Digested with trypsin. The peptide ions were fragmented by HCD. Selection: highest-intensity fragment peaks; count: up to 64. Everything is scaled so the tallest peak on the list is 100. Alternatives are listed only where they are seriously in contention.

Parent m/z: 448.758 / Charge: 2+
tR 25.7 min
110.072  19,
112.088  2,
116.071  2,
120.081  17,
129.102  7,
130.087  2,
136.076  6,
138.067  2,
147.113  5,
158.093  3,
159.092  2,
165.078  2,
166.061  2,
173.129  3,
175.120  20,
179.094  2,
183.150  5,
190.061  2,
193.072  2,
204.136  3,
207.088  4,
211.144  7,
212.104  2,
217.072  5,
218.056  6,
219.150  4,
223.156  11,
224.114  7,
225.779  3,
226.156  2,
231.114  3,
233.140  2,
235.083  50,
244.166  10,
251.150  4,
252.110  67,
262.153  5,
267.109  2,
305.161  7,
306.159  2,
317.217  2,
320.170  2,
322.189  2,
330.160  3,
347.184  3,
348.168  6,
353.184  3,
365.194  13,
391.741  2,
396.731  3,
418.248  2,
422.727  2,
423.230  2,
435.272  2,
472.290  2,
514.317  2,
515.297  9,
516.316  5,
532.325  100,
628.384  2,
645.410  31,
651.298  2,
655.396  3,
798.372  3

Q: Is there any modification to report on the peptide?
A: No modification to report.

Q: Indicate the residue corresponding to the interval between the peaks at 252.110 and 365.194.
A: Taking the difference yields 113.084, in agreement with leucine or isoleucine (L/I), residue mass 113.084.

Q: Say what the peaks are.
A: y1 175.120, y2 322.189, y3 435.272, y4 532.325, y5 645.410, y6^2+ 391.741, b2 252.110, b3 365.194, y1-NH3 158.093, y2-NH3 305.161, y3-NH3 418.248, y4-H2O 514.317, y4-NH3 515.297, y5-NH3 628.384, b2-NH3 235.083, b3-H2O 347.184, b3-NH3 348.168, a2 224.114, int(IP-CO) 183.150, int(IP) 211.144, int(HI-CO) 223.156, int(HI) 251.150, imm. H 110.072, imm. R-NH3 112.088, imm. F 120.081

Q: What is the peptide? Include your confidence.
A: {"NHIPLFR": "99%"}

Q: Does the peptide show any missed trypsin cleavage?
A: No, none.

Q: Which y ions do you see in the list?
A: y1, y2, y3, y4, y5 and y6.